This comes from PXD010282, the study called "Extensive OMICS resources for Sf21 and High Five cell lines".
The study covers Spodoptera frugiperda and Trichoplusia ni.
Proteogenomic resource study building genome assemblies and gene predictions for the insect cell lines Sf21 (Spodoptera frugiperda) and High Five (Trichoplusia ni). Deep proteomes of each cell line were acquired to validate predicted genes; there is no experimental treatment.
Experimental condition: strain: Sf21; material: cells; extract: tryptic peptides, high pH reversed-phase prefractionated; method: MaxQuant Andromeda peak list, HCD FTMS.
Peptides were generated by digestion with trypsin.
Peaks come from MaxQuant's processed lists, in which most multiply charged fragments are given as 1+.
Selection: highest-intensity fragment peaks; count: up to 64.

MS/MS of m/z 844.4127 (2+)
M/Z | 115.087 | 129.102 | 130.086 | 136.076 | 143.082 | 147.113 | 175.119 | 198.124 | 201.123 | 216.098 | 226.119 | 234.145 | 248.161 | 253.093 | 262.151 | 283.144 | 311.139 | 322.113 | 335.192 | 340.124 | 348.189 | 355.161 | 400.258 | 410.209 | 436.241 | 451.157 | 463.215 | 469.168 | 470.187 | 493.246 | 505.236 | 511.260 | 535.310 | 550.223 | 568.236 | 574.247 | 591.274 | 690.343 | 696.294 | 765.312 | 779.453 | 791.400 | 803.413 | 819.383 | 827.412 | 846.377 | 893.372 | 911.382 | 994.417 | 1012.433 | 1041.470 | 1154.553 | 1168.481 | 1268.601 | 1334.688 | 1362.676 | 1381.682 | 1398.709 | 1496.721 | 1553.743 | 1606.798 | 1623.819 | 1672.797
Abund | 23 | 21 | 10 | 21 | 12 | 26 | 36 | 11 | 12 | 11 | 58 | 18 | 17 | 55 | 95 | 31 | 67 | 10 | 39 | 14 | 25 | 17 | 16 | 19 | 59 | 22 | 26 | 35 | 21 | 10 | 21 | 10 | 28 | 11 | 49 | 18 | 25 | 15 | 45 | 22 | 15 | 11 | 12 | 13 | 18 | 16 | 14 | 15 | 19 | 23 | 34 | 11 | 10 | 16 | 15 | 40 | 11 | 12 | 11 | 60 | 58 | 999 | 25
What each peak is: 175.119 = y1 +R, 262.151 = y2 +S, 505.236 = y4 +NE, 1398.709 = y12, 143.082 = b2 +AA, 1041.470 = y9-NH3, 1154.553 = y10-NH3, 1268.601 = y11-NH3, 1381.682 = y12-NH3, 226.119 = b3-CH4SO, 779.453 = b8-CH4SO, 1362.676 = b13-CH4SO, 115.087 = a2
Assignment: AAM[Oxidation]LNLGRPNENESR
Posterior probability: 90%
Modified residues: oxidation on M3; Calculated monoisotopic mass: 1686.8108 Da; Mass error: +0.0 ppm; Matched intensity: 15%; Backbone bonds with an ion: 5 of 14; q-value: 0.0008; Residues the ladder does not order: L4-E11, N12-E13